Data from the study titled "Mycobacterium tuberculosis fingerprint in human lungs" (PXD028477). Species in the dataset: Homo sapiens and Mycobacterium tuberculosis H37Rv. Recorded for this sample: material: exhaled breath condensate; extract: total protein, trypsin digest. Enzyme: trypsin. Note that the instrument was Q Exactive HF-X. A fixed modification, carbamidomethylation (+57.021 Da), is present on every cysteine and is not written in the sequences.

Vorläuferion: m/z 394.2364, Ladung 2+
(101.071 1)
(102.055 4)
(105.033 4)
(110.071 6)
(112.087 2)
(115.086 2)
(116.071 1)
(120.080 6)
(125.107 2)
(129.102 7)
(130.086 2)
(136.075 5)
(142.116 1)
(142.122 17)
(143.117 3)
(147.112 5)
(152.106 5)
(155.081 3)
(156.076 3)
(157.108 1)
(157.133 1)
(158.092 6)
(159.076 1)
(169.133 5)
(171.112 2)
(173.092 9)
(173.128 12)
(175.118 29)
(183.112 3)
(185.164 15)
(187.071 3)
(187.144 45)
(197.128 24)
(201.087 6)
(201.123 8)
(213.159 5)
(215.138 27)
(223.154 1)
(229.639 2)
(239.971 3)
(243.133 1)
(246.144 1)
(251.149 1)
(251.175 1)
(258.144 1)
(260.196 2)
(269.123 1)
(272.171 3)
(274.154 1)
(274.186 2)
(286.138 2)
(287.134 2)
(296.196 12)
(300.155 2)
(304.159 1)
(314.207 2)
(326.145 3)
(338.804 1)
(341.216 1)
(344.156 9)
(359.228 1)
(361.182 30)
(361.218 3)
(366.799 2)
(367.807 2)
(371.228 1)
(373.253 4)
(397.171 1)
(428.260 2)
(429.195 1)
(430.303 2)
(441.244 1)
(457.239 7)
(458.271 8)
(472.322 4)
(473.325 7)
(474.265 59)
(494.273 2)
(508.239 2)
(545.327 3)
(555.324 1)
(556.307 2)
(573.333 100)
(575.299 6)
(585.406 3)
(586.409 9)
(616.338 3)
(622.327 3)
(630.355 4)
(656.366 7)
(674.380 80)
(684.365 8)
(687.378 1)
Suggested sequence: ITVLGER
Confidence in the match: 0.99
Runners-up: -
Calculated mass: 786.4600 Da
Backbone bonds with an ion: 6 of 6
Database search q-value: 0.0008
From protein: ESX-3 secretion system protein EccC3 (eccC3, P9WNA9)
Measured neutral mass: 786.458 Da
Stretches of unproven order: none
Annotation:
- imm(E), 102.055
- imm(R-NH3), 112.087
- internal LG-CO, 143.117
- y1-H2O, 157.108
- y1-NH3, 158.092
- internal GE-CO, 159.076
- internal LG, 171.112
- internal TV-CO, 173.128
- y1, 175.118
- internal TV-H2O, 183.112
- internal VL-CO, 185.164
- internal GE, 187.071
- a2, 187.144
- b2-H2O, 197.128
- internal TV, 201.123
- internal VL, 213.159
- b2, 215.138
- y2-NH3, 287.134
- b3-H2O, 296.196
- internal LGE, 300.155
- y2, 304.159
- b3, 314.207
- y3-NH3, 344.156
- y3, 361.182
- internal TVLG, 371.228
- y4-NH3, 457.239
- y4, 474.265
- y5-H2O, 555.324
- y5-NH3, 556.307
- y5, 573.333
- y6-H2O, 656.366
- y6, 674.380
Probable co-eluting peptide: HLGSVAGVPSVR, charge 3, m/z 393.56; its peaks: b2 251.149, y2 274.186, y3 361.218, y4 458.271, b5 494.273, b7 622.327